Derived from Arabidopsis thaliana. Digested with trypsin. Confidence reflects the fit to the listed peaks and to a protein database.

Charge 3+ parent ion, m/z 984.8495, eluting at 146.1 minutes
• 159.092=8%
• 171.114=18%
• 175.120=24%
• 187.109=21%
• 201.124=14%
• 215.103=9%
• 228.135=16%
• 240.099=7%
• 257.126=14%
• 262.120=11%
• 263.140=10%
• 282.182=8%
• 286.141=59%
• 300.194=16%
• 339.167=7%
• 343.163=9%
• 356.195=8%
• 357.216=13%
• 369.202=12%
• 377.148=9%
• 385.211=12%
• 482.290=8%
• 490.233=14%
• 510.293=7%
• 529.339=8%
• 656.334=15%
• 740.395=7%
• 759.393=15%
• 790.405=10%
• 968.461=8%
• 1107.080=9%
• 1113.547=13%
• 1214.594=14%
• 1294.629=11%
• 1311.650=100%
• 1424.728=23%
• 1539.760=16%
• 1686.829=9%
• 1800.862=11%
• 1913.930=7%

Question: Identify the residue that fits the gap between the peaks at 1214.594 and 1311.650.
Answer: Gap 97.056: proline (P), residue mass 97.053.

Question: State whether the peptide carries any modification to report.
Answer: Yes. Modification(s): carbamidomethylation on H24.

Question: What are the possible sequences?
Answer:
* GIDVQQVSLVINFDLPTQPENYLH[+57.0215]R, 90%

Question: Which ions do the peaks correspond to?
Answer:
y(1): 175.12
y(2): 369.20
y(3): 482.29
y(5): 759.39
y(8): 1113.55
y(9): 1214.59
y(10): 1311.65
y(10)²⁺: 656.33
y(11): 1424.73
y(12): 1539.76
y(13): 1686.83
y(14): 1800.86
y(18)²⁺: 1107.08
b(2): 171.11
b(3): 286.14
b(4): 385.21
b(7): 740.40
y(7)-NH3: 968.46
y(10)-NH3: 1294.63
a(4): 357.22
VS internal: 187.11
SL internal: 201.12
DV internal: 215.10
VQ internal: 228.14
QQ internal: 257.13
NF internal: 262.12
VSL-H2O internal: 282.18
VSL internal: 300.19
DVQ internal: 343.16
VQQ internal: 356.20
NFD internal: 377.15
INFD internal: 490.23

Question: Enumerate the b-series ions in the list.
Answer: b2, b3, b4 and b7.

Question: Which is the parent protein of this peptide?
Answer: Eukaryotic initiation factor 4A-1 (EIF4A1, P41376), residues 341 to 365; the same sequence is also encoded elsewhere (other genes: 7).